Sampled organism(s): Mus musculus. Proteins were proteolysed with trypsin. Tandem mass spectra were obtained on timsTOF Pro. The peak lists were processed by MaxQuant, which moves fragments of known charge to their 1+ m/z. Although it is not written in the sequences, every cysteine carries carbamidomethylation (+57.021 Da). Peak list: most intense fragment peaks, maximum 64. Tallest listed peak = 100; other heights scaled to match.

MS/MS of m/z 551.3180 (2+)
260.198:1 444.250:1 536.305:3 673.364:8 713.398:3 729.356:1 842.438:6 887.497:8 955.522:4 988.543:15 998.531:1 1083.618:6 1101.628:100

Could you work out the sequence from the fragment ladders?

The precursor sits at m/z 551.3180 with charge 2+, so the neutral mass is 1100.621 Da.

y series, read from the C-terminus, beginning at water plus a proton (19.018):
y2 260.198: +241.180 = a gap consistent with K + L/I
y4 536.305: +276.107 = a gap consistent with E + F
y5 673.364: +137.059 = H
y ion 887.497: +214.133 = a gap consistent with L/I + T
y ion 988.543: +101.046 = T
Whole peptide (MH+) minus the last y ion: 113.09 = L/I

From the N-terminus, the b series, with one proton (1.007) as its origin:
b ion 713.398: +712.391 = unidentified residues
b ion 842.438: +129.040 = E
b ion 955.522: +113.084 = L/I
(MH+ - H2O) less the final b ion: 128.10 = K

The complement of y 536.305 lies 147.07 from b 713.398: F

Sequence with mass gaps: LT[gap 214.133]HFELK. Read L as L or I.

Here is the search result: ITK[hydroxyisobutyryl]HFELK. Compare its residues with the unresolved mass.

K[hydroxyisobutyryl] weighs 214.132, for the gap of 214.133.
Its calculated mass is 1100.623 Da, and the precursor gives 1100.621.

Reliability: highly likely
Assignments: 1101.628 parent, 988.543 y7, 673.364 y5, 887.497 y6, 842.438 b6, 955.522 b7, 536.305 y4, 713.398 b5, 444.250 y6^2, 260.198 y2